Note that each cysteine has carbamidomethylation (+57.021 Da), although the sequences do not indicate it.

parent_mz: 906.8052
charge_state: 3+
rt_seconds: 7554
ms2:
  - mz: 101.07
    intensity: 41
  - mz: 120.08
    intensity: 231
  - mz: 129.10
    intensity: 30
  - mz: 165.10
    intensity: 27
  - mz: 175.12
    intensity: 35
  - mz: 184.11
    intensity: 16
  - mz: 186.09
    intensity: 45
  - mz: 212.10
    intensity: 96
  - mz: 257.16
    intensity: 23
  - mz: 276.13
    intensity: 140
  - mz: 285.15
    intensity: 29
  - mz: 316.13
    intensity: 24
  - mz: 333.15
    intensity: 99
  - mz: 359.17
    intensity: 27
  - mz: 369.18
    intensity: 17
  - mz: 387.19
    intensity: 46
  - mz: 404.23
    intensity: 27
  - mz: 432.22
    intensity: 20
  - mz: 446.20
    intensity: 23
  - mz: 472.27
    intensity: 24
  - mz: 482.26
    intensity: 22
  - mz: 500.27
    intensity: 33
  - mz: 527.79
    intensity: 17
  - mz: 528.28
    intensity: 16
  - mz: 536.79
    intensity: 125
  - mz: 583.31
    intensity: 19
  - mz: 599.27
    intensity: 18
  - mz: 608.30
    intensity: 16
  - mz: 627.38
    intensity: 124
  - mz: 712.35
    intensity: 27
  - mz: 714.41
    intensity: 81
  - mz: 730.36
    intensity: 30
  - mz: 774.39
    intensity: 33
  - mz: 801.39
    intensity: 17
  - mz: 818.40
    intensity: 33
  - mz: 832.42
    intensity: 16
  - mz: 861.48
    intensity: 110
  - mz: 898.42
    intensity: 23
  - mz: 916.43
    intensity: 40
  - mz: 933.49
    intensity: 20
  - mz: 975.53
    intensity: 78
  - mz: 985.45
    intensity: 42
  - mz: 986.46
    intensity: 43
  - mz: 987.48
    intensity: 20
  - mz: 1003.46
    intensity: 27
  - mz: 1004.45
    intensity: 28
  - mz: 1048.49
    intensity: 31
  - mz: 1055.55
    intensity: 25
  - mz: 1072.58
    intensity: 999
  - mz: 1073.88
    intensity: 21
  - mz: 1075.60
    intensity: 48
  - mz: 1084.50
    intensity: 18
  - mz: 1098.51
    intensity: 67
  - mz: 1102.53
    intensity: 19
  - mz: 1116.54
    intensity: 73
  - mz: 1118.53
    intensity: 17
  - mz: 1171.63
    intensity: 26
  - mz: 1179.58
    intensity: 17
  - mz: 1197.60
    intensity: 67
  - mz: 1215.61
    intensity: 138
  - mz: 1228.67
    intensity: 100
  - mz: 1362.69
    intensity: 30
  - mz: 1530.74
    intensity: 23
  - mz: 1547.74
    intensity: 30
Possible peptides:
  IGDTLTEGESLVFQGVPNFSPEILR | 99%
Elemental formula: C122H192N30O40
Mass error: +0.9 ppm
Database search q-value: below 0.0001
Identified fragments:
imm Q 101.07
imm F 120.08
y1 175.12
int. PN-CO 184.11
int. QG 186.09
int. PN 212.10
y4-NH3++ 257.16
int. FQ 276.13
int. QGV 285.15
int. FQG 333.15
int. PNF 359.17
b4-H2O 369.18
b4 387.19
int. VFQG 432.22
int. PNFS 446.20
a5 472.27
b5-H2O 482.26
b5 500.27
y9-H2O++ 527.79
y9-NH3++ 528.28
y9++ 536.79
b6-H2O 583.31
y5 627.38
b7-H2O 712.35
y6 714.41
b7 730.36
y7 861.48
b9-H2O 898.42
b9 916.43
y8 975.53
b10-H2O 985.45
b10 1003.46
y9-NH3 1055.55
y9 1072.58
b11-H2O 1098.51
b11 1116.54
y10 1171.63
b12-H2O 1197.60
b12 1215.61
y11 1228.67
b13 1362.69
b15-NH3 1530.74
b15 1547.74

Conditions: The protein sample was treated with trypsin for digestion. Acquisition: HCD on Orbitrap Exploris 480.